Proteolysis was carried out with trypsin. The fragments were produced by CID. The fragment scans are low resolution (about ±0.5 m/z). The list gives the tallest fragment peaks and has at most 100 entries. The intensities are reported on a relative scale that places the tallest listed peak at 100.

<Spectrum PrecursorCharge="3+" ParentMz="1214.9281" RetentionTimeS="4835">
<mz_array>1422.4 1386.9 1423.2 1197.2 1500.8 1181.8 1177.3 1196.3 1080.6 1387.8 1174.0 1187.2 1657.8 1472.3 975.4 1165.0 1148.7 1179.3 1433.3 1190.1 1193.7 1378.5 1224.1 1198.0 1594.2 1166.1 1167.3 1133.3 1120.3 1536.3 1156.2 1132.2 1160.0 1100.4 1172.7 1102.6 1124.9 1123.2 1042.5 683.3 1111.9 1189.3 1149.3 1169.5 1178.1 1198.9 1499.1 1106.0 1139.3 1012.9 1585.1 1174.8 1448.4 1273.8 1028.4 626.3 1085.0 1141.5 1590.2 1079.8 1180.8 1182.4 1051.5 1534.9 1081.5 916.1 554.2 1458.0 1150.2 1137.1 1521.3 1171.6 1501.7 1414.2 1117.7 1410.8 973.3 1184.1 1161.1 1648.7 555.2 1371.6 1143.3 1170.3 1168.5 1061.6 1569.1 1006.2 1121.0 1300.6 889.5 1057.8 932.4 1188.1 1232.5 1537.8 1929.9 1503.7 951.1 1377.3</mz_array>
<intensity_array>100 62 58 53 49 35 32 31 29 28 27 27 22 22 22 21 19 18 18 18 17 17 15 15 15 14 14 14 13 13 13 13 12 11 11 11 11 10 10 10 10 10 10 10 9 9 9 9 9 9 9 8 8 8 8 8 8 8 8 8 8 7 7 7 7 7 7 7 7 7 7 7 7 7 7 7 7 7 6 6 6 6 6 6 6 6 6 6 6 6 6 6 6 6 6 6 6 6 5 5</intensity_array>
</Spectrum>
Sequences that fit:
1. QSLQDAGVAPEEVN(+0.98)YINAHATSTLAGDLAEMNAIK (prob. 0.55)
2. QSLQDAGVAPEEVNYIN(+0.98)AHATSTLAGDLAEMNAIK (prob. 0.20)
The peaks do not settle the modification site.
Precursor neutral mass: 3641.762 Da
Peak identities for the leading candidate: 554.2 is b5-H2O, 626.3 is b6-NH3, 683.3 is b7-NH3, 889.5 is y8, 951.1 is b18 2+, 1061.6 is y10, 1102.6 is y21 2+, 1106.0 is b21 2+ or y32 3+, 1149.3 is b22 2+, 1160.0 is y22 2+, 1386.9 is y26 2+, 1422.4 is y27 2+, 1472.3 is y28 2+, 1500.8 is y29 2+, 1536.3 is y30 2+, 1594.2 is y31 2+, 1657.8 is y32 2+